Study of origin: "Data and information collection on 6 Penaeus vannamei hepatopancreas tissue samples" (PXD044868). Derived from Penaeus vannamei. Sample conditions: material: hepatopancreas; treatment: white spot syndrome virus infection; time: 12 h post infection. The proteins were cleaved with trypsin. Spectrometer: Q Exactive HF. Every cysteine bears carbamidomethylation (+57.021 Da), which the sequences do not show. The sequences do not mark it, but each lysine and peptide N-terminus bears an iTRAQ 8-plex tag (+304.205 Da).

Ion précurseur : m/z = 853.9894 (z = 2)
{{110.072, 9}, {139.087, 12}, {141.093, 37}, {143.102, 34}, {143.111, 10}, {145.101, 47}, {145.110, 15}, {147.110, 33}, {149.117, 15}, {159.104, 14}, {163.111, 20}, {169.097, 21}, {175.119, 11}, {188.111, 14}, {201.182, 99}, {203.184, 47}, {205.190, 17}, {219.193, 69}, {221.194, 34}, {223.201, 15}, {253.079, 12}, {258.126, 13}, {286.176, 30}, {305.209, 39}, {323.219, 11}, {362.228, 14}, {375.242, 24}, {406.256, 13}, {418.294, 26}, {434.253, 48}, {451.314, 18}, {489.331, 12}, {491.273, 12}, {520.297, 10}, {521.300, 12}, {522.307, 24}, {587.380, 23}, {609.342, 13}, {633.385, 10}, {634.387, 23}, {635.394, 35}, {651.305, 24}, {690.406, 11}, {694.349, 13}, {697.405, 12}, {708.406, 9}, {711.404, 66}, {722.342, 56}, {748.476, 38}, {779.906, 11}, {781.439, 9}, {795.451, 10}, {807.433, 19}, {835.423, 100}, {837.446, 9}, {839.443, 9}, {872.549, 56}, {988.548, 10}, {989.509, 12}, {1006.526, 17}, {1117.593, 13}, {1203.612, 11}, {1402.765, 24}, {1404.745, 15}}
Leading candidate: EGCALPGKPAV
Match probability: 99%
Elemental formula: C61[13C]14H127N19[15N]2O21S | Precursor mass error: -0.2 ppm | Intensity explained: 31% | Bond coverage: 8 of 10 | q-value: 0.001 | Order taken from the database: P6-G7, P9-A10
Ions assigned: 835.423 (b5) | 711.404 (b8 2+) | 722.342 (b4) | 872.549 (y6) | 434.253 (b1) | 286.176 (y3) | 651.305 (b3) | 587.380 (internal PGK) | 807.433 (a5) | 406.256 (a1) | 694.349 (a4) | 491.273 (b2) | 989.509 (b7) | 795.451 (b10 2+)